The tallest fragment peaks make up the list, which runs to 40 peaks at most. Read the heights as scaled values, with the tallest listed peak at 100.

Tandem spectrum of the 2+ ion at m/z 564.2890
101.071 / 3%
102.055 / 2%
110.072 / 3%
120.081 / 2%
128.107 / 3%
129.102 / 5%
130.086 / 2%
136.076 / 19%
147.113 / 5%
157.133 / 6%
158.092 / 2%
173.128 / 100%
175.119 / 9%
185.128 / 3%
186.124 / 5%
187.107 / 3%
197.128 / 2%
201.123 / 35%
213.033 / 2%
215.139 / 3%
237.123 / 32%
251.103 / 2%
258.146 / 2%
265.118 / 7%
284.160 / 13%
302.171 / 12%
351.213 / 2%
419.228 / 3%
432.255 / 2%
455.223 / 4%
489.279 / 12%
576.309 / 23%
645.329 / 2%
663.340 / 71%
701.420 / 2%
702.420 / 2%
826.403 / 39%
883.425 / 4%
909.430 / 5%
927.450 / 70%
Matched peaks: 173.128: a2 | 663.340: y7 | 927.450: y9 | 826.403: y8 | 201.123: b2 | 237.123: internal TY-CO | 576.309: y6 | 136.076: imm. Y | 284.160: b3-H2O | 489.279: y5 | 302.171: b3 | 175.119: y1 | 265.118: internal TY | 455.223: y9-H2O++ | 215.139: internal IT | 432.255: y4 | 158.092: y1-NH3 | 197.128: internal IT-H2O | 258.146: internal GSI | 251.103: internal YS | 645.329: y7-H2O
Best hit: SITYSSGGSIR, secure, 99%
Mods: none
Formula: C47H78N14O18
Order taken from the database: S1-I2, G8-I10

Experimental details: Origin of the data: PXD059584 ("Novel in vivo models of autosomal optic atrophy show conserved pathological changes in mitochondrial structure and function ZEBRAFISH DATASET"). organism=Danio rerio. Sample details: material: larval heads. Protein digestion was performed with trypsin. Analysis was carried out on Q Exactive. These are deconvoluted peaks, so an ion of higher charge, the precursor included, can appear at its 1+ m/z.